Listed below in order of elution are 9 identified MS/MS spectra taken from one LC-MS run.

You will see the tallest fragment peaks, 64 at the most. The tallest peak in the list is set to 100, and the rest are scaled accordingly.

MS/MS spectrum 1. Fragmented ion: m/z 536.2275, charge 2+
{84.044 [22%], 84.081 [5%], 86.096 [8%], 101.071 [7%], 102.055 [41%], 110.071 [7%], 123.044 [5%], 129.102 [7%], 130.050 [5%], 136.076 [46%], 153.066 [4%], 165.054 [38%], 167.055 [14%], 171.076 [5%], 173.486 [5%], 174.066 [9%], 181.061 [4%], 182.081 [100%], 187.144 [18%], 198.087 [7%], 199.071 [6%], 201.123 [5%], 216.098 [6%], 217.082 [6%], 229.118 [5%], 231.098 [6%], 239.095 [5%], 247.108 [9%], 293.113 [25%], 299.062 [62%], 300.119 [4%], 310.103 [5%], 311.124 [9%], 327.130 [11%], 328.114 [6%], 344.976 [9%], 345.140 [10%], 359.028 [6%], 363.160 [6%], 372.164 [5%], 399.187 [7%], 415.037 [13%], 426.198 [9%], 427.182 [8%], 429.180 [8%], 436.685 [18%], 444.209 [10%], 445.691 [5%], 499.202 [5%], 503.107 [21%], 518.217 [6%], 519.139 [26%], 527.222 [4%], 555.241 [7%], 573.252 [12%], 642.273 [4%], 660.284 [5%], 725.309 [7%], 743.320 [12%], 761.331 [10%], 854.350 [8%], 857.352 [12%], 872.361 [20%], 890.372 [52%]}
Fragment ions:
- y1, 182.081
- b8, 890.372
- imm. Y, 136.076
- imm. E, 102.055
- y2-H2O, 293.113
- imm. E-H2O, 84.044
- b8-H2O, 872.361
- b7-H2O, 743.320
- b5, 573.252
- b3-H2O, 327.130
- b3, 345.140
- b4, 444.209
- b7, 761.331
- b4-H2O, 426.198
- y2, 311.124
- b4-NH3, 427.182
- a1, 101.071
- b5-H2O, 555.241
- b2-H2O, 198.087
- b2-NH3, 199.071
- b3-NH3, 328.114
- internal-TE, 231.098
- b2, 216.098
- internal-SE, 217.082
- y4, 499.202
- b6, 660.284
- internal-EV, 229.118
- internal-EV-CO, 201.123
- b6-H2O, 642.273
- precursor-H2O++, 527.222
Match: QSEVESTEY
Posterior probability: 0.99
Modifications: none
Measured neutral mass: 1070.440 Da
Residues the ladder does not order: Q1-S2

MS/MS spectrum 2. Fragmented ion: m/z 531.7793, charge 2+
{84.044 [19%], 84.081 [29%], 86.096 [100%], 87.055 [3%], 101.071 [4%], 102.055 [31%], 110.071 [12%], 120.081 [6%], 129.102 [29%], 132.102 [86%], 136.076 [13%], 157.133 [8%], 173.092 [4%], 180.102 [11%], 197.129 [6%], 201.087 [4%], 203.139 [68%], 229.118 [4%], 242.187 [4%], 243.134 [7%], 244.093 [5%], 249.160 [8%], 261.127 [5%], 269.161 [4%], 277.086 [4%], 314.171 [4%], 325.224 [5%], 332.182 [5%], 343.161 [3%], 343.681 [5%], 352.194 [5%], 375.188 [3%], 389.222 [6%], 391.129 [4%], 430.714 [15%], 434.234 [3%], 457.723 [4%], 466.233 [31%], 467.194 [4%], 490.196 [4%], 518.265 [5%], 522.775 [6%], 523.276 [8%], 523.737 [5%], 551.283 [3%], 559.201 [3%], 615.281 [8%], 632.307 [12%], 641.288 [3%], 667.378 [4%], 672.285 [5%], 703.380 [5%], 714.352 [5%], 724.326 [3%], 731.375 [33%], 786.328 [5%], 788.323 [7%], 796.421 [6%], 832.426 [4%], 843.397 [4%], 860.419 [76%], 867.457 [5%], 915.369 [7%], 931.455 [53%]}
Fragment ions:
- imm. L/I, 86.096
- y1, 132.102
- b7, 860.419
- y2, 203.139
- b8, 931.455
- b6, 731.375
- imm. E, 102.055
- b8++, 466.233
- imm. K-NH3, 84.081
- imm. E-H2O, 84.044
- b7++, 430.714
- b5, 632.307
- b5-NH3, 615.281
- b3, 389.222
- b7-CH4SO, 796.421
- precursor-H2O++, 522.775
- b4, 518.265
- b6-NH3, 714.352
- b3-CH4SO, 325.224
- b8-CH4SO, 867.457
- a6, 703.380
- y3, 332.182
- internal-EN, 244.093
- internal-LM(ox), 261.127
- b7-NH3, 843.397
- internal-M(ox)E, 277.086
- internal-VE, 229.118
- y3-H2O, 314.171
- internal-M(ox)ENV, 490.196
- internal-EA-CO, 173.092
- b2, 242.187
- internal-M(ox)EN, 391.129
- b6-CH4SO, 667.378
- internal-EA, 201.087
- a7, 832.426
- b8-NH3++, 457.723
- internal-ENV, 343.161
- imm. N, 87.055
Match: KLM(ox)ENVEAL
Posterior probability: 0.99
Modifications: oxidation on M3
Measured neutral mass: 1061.544 Da
Residues the ladder does not order: K1-L2

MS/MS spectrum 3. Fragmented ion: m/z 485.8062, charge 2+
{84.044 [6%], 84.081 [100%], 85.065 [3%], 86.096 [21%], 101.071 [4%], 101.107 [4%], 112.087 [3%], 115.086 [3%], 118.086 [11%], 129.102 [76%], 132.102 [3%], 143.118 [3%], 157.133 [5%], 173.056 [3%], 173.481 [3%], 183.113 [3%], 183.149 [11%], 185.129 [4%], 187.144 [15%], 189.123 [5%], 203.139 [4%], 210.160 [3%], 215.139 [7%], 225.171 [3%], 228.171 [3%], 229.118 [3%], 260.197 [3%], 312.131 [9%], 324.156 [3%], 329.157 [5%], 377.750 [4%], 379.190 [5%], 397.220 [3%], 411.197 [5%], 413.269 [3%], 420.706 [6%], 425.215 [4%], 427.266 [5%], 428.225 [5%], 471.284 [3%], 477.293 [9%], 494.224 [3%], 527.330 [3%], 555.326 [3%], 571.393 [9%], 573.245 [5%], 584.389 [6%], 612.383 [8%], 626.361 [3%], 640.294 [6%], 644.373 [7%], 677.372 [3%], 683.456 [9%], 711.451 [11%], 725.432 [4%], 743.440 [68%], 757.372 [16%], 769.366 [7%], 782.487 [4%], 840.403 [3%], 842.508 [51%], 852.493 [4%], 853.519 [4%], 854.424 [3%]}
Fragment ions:
- imm. K-NH3, 84.081
- y7, 743.440
- y8, 842.508
- imm. L/I, 86.096
- y1, 118.086
- precursor-NH3++, 477.293
- y5, 571.393
- b8++, 427.266
- internal-VGDR, 428.225
- internal-GDR, 329.157
- y2, 189.123
- b7, 782.487
- a1, 101.107
- b8, 853.519
- y7-H2O, 725.432
- imm. R-NH3, 112.087
- b2-H2O, 210.160
- b2, 228.171
Match: KVGDRILAV
Posterior probability: 0.99
Modifications: none
Measured neutral mass: 969.598 Da
Residues the ladder does not order: G3-D4, R5-L7

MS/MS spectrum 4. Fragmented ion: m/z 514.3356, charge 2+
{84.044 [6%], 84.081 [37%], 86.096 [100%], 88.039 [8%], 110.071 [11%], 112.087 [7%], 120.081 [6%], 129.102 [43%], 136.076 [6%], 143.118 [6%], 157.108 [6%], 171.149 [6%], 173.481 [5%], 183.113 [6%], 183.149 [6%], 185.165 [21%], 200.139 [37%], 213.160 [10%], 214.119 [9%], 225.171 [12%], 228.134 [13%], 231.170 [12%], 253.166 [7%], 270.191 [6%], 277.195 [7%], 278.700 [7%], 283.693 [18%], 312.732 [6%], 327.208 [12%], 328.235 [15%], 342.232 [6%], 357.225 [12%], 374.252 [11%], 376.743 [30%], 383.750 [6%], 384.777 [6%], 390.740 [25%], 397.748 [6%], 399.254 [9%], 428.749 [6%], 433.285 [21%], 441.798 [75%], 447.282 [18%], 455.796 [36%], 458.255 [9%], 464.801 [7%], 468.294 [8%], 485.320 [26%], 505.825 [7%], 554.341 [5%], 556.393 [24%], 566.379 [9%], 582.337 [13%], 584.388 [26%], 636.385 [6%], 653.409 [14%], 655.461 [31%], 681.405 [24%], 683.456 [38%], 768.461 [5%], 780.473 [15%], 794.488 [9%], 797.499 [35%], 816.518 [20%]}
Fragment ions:
- imm. L/I, 86.096
- b6, 683.456
- imm. K-NH3, 84.081
- b8++, 455.796
- b7, 797.499
- a6, 655.461
- b4, 485.320
- b5, 584.388
- b7-NH3++, 390.740
- a5, 556.393
- b8-NH3++, 447.282
- b5-H2O++, 283.693
- b7-NH3, 780.473
- b3, 357.225
- y2, 231.170
- y2-H2O, 213.160
- b7++, 399.254
- b5-H2O, 566.379
- b4-NH3, 468.294
- precursor-NH3++, 505.825
- b2-NH3, 253.166
- imm. R-NH3, 112.087
- b6++, 342.232
- b2, 270.191
Match: RLSKVVNIV
Posterior probability: 0.99
Modifications: none
Measured neutral mass: 1026.657 Da
Residues the ladder does not order: R1-L2

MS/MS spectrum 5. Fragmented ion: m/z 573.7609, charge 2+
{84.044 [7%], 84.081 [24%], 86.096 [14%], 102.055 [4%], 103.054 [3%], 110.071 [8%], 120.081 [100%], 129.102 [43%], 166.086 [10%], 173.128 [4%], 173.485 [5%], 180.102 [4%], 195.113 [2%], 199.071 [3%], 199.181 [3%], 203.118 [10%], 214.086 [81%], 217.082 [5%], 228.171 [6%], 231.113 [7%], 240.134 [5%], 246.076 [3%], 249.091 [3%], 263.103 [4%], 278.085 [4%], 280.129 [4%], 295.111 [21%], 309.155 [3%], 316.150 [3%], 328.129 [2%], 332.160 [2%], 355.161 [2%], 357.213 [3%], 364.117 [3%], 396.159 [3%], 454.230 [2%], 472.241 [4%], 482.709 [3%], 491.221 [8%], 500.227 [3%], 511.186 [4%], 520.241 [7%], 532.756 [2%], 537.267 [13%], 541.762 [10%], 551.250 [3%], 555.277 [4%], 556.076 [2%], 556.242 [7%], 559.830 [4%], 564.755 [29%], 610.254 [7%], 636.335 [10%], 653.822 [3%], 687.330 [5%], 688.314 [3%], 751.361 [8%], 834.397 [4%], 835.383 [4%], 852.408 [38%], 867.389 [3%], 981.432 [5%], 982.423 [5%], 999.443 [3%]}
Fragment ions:
- imm. F, 120.081
- y7, 852.408
- precursor-H2O++, 564.755
- imm. K-NH3, 84.081
- b2, 295.111
- y4, 537.267
- y5, 636.335
- y1, 166.086
- precursor-CH4SO++, 541.762
- y6, 751.361
- b8++, 491.221
- imm. E-H2O, 84.044
- b2-CH4SO, 231.113
- y4-NH3, 520.241
- b5, 610.254
- internal-VK, 228.171
- b8, 981.432
- internal-TD, 217.082
- y8-NH3, 982.423
- y7-NH3, 835.383
- y2-NH3, 263.103
- imm. E, 102.055
- y2, 280.129
- y7-H2O, 834.397
- b4, 511.186
- internal-DVKE, 472.241
- b3, 396.159
- b8-NH3++, 482.709
- y8, 999.443
- b7, 867.389
- internal-VKE, 357.213
- internal-TDV, 316.150
- internal-M(ox)TD, 364.117
- internal-M(ox)T, 249.091
- y8++, 500.227
- internal-TD-H2O, 199.071
- b3-CH4SO, 332.160
Match: FM(ox)TDVKENF
Posterior probability: 0.99
Modifications: oxidation on M2
Measured neutral mass: 1145.507 Da
Residues the ladder does not order: K6-E7

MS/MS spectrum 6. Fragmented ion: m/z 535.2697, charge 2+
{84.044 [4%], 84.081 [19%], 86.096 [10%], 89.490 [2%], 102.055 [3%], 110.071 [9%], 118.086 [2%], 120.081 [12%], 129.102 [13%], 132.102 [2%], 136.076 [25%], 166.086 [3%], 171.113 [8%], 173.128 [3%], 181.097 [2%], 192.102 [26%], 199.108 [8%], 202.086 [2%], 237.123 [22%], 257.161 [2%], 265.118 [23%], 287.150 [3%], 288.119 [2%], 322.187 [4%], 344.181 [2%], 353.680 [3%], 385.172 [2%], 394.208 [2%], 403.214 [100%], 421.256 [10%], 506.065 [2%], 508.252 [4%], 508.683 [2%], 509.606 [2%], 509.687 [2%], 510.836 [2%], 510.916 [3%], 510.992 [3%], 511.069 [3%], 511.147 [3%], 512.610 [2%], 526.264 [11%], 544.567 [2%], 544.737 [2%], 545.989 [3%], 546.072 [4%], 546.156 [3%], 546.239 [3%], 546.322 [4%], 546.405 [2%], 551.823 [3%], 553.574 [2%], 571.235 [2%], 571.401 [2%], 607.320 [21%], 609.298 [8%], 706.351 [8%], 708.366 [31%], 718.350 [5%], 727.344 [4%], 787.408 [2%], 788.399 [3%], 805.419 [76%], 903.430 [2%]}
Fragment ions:
- y7++, 403.214
- y7, 805.419
- y6, 708.366
- imm. Y, 136.076
- b2, 265.118
- a2, 237.123
- y5, 607.320
- imm. F, 120.081
- precursor-H2O++, 526.264
- y3, 421.256
- internal-TP-CO, 171.113
- internal-TP, 199.108
- imm. E-H2O, 84.044
- imm. E, 102.055
- y7-NH3, 788.399
- y1, 118.086
- internal-PTGE, 385.172
- y7-H2O++, 394.208
- y2-NH3, 257.161
- y7-H2O, 787.408
- internal-TGE, 288.119
- internal-TP-H2O, 181.097
Match: YTPTGEFRV
Posterior probability: 0.99
Modifications: none
Measured neutral mass: 1068.525 Da
Residues the ladder does not order: Y1-T2, G5-E6, F7-R8

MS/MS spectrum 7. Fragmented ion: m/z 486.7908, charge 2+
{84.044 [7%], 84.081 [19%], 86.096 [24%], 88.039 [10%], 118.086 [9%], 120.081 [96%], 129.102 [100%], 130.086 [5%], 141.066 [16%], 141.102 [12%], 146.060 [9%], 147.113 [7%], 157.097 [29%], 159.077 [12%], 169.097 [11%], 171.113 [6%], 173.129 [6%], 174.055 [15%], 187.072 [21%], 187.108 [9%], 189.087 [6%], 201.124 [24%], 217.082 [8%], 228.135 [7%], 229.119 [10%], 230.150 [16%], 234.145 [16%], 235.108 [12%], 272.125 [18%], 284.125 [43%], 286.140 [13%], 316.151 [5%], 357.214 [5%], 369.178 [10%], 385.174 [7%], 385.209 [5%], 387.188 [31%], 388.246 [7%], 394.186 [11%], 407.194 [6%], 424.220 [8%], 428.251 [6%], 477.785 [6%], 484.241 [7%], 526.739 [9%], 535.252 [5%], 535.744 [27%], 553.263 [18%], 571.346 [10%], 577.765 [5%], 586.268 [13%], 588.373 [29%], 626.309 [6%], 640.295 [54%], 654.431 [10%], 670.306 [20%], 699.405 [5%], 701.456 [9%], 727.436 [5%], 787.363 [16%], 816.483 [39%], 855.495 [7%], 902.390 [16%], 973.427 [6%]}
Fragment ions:
- a2, 129.102
- y7, 816.483
- y5, 588.373
- b2, 157.097
- imm. L/I, 86.096
- imm. K-NH3, 84.081
- b3, 272.125
- y2-NH3, 229.119
- y5-NH3, 571.346
- imm. D, 88.039
- y6, 701.456
- y1, 118.086
- b8, 855.495
- y2-H2O, 228.135
- imm. Q-NH3, 84.044
- b8++, 428.251
- precursor-H2O++, 477.785
- a4, 357.214
- b7, 727.436
- b4, 385.209
Match: GVDITKIQV
Posterior probability: 0.99
Modifications: none
Measured neutral mass: 971.567 Da
Residues the ladder does not order: G1-V2, T5-I7

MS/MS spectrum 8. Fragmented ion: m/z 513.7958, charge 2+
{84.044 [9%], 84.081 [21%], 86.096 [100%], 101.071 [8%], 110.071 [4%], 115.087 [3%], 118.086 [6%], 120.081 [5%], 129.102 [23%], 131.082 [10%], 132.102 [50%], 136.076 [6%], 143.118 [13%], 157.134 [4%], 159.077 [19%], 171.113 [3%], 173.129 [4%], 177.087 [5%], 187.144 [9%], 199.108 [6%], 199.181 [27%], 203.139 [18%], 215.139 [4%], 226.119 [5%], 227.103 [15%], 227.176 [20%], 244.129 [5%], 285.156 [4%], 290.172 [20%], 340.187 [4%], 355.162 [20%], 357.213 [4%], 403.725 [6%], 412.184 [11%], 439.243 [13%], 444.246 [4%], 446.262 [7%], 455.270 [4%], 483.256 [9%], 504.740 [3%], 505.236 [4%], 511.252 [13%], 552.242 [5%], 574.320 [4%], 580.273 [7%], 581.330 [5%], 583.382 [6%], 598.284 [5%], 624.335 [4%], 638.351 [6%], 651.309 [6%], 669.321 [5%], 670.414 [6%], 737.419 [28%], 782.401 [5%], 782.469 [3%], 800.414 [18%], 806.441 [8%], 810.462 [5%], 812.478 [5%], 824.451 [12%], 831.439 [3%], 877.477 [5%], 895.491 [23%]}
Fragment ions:
- imm. L/I, 86.096
- y1, 132.102
- b7, 737.419
- a2, 199.181
- b9, 895.491
- y3, 290.172
- internal-PEQ, 355.162
- b2, 227.176
- internal-SA, 159.077
- y8, 800.414
- y2, 203.139
- internal-PE, 227.103
- internal-PEQGV, 511.252
- b8, 824.451
- internal-PEQG, 412.184
- internal-SA-CO, 131.082
- imm. E-H2O, 84.044
- b8-H2O, 806.441
- imm. Q, 101.071
- y5, 446.262
- internal-PE-CO, 199.108
- b6, 638.351
- b5, 581.330
- internal-GVS-H2O, 226.119
- y8-H2O, 782.401
- internal-PEQGVS, 598.284
- b9-H2O, 877.477
- internal-GVS, 244.129
- y6, 574.320
- internal-QGV, 285.156
- internal-LPE, 340.187
Match: ILPEQGVSAL
Posterior probability: 0.99
Modifications: none
Measured neutral mass: 1025.577 Da
Residues the ladder does not order: P3-E4

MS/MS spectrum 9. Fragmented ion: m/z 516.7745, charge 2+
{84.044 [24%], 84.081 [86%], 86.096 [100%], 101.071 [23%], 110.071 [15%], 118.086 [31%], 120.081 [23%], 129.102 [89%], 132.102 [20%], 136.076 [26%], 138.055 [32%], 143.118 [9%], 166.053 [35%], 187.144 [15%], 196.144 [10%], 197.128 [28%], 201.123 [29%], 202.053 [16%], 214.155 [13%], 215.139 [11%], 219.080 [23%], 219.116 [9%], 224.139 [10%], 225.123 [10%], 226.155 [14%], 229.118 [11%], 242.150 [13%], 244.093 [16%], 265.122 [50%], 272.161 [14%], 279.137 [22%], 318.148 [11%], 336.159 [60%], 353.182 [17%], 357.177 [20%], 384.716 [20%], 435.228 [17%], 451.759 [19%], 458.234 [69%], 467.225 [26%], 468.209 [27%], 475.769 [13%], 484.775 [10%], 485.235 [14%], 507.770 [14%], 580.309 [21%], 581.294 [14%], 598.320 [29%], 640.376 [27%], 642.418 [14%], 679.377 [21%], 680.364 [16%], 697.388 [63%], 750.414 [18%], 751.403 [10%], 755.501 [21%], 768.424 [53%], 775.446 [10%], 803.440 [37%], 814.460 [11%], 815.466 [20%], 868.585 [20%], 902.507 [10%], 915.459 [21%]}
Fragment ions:
- imm. L/I, 86.096
- b6, 697.388
- y3, 336.159
- b7, 768.424
- y2, 265.122
- y1, 118.086
- b5, 598.320
- y2-CH4SO, 201.123
- b4-NH3, 468.209
- b4-H2O, 467.225
- imm. Q-NH3, 84.044
- internal-AM(ox), 219.080
- a1, 101.071
- b5-H2O, 580.309
- b8, 915.459
- b6-H2O, 679.377
- internal-LQD, 357.177
- b7-H2O, 750.414
- b3-NH3, 353.182
- y4, 435.228
- b6-NH3, 680.364
- internal-QD, 244.093
- y3-CH4SO, 272.161
- precursor-H2O++, 507.770
- b4, 485.235
- b5-NH3, 581.294
- a2, 214.155
- b2, 242.150
- y3-H2O, 318.148
- internal-DL, 229.118
- b2-NH3, 225.123
- b7-NH3, 751.403
- precursor-CH4SO++, 484.775
- b2-H2O, 224.139
Match: QLQDLVAM(ox)V
Posterior probability: 0.99
Modifications: oxidation on M8
Measured neutral mass: 1031.534 Da
Residues the ladder does not order: Q1-L2, Q3-D4

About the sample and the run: The sample was taken from Homo sapiens. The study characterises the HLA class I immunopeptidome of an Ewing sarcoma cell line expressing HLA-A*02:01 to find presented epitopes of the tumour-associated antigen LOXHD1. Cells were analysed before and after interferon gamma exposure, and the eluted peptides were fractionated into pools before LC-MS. Experimental condition: run type: fraction series; strain: SK-N-MC expressing HLA-A*02:01; material: cells; health: Ewing sarcoma; treatment: interferon gamma; dose: 100 IU/mL; time: 24 h; extract: HLA class I peptides (bb7.2 immunoprecipitation); fraction: 9. Peptides analyzed as is, no protease digest. The spectra come from Orbitrap Fusion, and fragmentation was by HCD.